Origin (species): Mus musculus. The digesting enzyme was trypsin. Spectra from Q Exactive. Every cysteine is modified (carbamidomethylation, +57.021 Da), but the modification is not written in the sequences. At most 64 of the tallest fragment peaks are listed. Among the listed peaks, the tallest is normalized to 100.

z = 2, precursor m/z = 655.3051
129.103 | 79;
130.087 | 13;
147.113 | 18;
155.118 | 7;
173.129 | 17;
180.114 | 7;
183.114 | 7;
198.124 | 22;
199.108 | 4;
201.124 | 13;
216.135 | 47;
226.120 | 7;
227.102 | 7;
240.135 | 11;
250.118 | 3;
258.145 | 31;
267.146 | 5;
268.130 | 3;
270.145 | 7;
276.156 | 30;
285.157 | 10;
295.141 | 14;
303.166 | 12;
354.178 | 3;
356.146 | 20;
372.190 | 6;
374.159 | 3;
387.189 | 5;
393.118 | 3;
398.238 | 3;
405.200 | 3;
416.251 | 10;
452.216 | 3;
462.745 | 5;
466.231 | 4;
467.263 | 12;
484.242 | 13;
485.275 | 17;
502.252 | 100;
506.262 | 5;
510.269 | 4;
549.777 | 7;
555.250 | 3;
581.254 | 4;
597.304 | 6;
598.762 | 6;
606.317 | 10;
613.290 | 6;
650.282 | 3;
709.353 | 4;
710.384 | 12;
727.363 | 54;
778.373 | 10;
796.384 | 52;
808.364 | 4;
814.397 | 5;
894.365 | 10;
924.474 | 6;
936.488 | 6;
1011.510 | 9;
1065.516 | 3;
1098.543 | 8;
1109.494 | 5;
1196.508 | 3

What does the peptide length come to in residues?
It contains 11 residues.

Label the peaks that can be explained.
147.113 y1+, 276.156 y2+, 405.200 y3+, 502.252 y4+, 727.363 y6+, 894.365 y7+, 1109.494 y9+, 555.250 y9++, 598.762 y10++, 201.124 b2+, 416.251 b4+, 808.364 b7+, 129.103 y1-H2O+, 130.087 y1-NH3+, 258.145 y2-H2O+, 387.189 y3-H2O+, 484.242 y4-H2O+, 613.290 y5-NH3+, 709.353 y6-H2O+, 796.384 y7-H3PO4+, 924.474 y8-H3PO4+, 462.745 y8-H3PO4++, 1011.510 y9-H3PO4+, 506.262 y9-H3PO4++, 1098.543 y10-H3PO4+, 549.777 y10-H3PO4++, 183.114 b2-H2O+, 270.145 b3-H2O+, 398.238 b4-H2O+, 485.275 b5-H3PO4+, 710.384 b7-H3PO4+, 936.488 b9-H3PO4+, 1065.516 b10-H3PO4+, 173.129 a2+, 606.317 p-H3PO4++, 198.124 int(PQ-CO), 199.108 int(PE-CO), 216.135 int(SK), 226.120 int(PQ), 227.102 int(PE), 285.157 int(SSK-H2O), 303.166 int(SSK), 356.146 int(PEE), 393.118 int(S[Phospho]PQ), 452.216 int(PQPE), 581.254 int(PQPEE)

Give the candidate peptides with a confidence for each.
ISSKS[Phospho]PQPEEK
ID confidence: 0.99

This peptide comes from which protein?
Proliferation marker protein Ki-67 (Mki67, E9PVX6), residues 2645 to 2655.

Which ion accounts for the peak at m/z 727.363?
m/z 727.363 corresponds to y6+, i.e. the last 6 residues (PQPEEK), charge 1+.

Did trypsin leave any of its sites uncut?
The chain stayed uncut after K4, which makes 1.

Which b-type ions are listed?
b2, b4 and b7.